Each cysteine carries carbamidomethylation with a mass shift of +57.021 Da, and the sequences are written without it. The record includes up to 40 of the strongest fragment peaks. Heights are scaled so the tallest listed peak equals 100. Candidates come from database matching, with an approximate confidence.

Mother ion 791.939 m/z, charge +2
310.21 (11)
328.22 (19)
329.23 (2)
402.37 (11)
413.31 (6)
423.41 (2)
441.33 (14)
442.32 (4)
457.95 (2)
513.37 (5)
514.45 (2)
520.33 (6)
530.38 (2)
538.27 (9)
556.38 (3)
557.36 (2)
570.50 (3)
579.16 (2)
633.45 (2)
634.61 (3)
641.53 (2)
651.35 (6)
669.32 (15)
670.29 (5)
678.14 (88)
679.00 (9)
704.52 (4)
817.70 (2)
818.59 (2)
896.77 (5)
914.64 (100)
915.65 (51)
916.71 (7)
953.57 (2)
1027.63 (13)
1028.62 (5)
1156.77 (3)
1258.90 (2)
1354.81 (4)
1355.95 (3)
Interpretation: EVPTEIPLSSKPSAK (0.99)
Modifications: none | Elemental formula: C70H119N17O24 | Bond coverage: 7 of 14 | Neutral mass: 1581.863 Da | Residues whose order the peaks leave open: E1-V2, P3-T4, P7-L8, P12-K15
Fragment matches: {"y4": 402.37, "y9(2+)": 457.95, "y5-NH3": 513.37, "y5": 530.38, "b5-H2O": 538.27, "b5": 556.38, "a6": 641.53, "b6-H2O": 651.35, "b6": 669.32, "b6+i": 670.29, "y13(2+)": 678.14, "y7": 704.52, "y9": 914.64, "y9+i": 915.65, "y10": 1027.63, "y10+i": 1028.62, "y11": 1156.77, "y13": 1354.81, "y13+i": 1355.95}

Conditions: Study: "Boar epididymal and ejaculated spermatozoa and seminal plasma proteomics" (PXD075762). Species of origin: Sus scrofa domesticus. Sample details: strain: Pietrain; material: epididymal spermatozoa; health: mature fertile; fraction: gel band 14; extract: SDS extraction, SDS-PAGE in-gel tryptic digest. The digest was prepared with trypsin. The instrument was LTQ Orbitrap Velos, and the fragmentation method was CID. Low-resolution MS/MS; allow 0.5 m/z on fragment masses.